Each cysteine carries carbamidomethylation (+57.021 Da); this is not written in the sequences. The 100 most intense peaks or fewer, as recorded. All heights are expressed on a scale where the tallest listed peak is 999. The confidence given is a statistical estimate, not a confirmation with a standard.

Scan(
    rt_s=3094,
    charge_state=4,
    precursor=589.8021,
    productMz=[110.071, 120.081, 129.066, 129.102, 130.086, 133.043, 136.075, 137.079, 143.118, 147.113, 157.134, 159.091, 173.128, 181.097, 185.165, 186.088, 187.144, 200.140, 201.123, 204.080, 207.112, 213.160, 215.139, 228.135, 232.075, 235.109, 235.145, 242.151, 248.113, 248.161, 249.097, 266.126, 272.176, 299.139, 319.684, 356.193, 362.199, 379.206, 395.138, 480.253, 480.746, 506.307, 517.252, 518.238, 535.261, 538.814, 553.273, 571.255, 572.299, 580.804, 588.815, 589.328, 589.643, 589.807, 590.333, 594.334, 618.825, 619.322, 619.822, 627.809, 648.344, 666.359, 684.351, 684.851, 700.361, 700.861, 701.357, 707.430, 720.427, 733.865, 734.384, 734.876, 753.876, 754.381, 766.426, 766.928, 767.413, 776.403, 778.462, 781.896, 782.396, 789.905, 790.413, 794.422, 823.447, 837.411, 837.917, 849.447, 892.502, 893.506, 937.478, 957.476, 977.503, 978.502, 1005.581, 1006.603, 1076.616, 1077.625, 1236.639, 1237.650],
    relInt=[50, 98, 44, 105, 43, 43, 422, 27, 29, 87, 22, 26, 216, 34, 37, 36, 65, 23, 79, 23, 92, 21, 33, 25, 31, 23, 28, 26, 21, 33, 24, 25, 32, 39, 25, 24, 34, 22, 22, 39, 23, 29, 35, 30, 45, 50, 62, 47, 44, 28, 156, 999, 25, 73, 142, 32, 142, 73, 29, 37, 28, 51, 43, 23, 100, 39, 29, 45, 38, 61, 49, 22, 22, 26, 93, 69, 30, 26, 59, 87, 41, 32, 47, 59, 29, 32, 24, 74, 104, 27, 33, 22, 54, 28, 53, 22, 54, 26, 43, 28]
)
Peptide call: QHLSSLQYYCALNALQYRK
Match probability: 0.99
Alternative assignments: none
Modifications: only the fixed ones
Formula: C105H162N30O30S
Calculated monoisotopic mass: 2355.1794 Da
Precursor mass error: -0.0 ppm
Intensity explained: 47%
Order taken from the database: Q1-H2, Q16-R18
Fragment ions:
- imm H, 110.071
- y1-H2O, 129.102
- y1-NH3, 130.086
- imm C(cam), 133.043
- imm Y, 136.075
- imm Y isotope, 137.079
- y1, 147.113
- internal LS-CO, 173.128
- internal NA, 186.088
- internal LN-CO, 200.140
- internal LS, 201.123
- internal CA-CO, 204.080
- internal LN, 228.135
- internal CA, 232.075
- internal LQ, 242.151
- b2-H2O, 248.113
- b2-NH3, 249.097
- b2, 266.126
- b3, 379.206
- internal YCA, 395.138
- b5-H2O, 535.261
- y9(2+), 538.814
- b5, 553.273
- y4, 594.334
- y10(2+), 618.825
- y10(2+) isotope, 619.322
- y10(2+) 2nd isotope, 619.822
- b6-H2O, 648.344
- b6, 666.359
- y11(2+), 700.361
- y11(2+) isotope, 700.861
- y11(2+) 2nd isotope, 701.357
- y5, 707.430
- b7-H2O, 776.403
- y6, 778.462
- y12(2+), 781.896
- y12(2+) isotope, 782.396
- b7, 794.422
- y13-NH3(2+), 837.411
- y13-NH3(2+) isotope, 837.917
- y7, 892.502
- y7 isotope, 893.506
- y15-NH3(2+), 937.478
- b8, 957.476
- y8, 1005.581
- y9, 1076.616
- y9 isotope, 1077.625
- y10, 1236.639
- y10 isotope, 1237.650

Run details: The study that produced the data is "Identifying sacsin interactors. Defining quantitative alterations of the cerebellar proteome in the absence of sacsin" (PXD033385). The study's record names Homo sapiens and Mus musculus. Conditions of this sample: strain: C57BL/6; material: cerebellum; genotype: Sacs knockout; extract: whole tissue lysate (8 M urea); method: Orbitrap Exploris 480. Proteins were proteolysed with trypsin. Note that fragmentation was by HCD.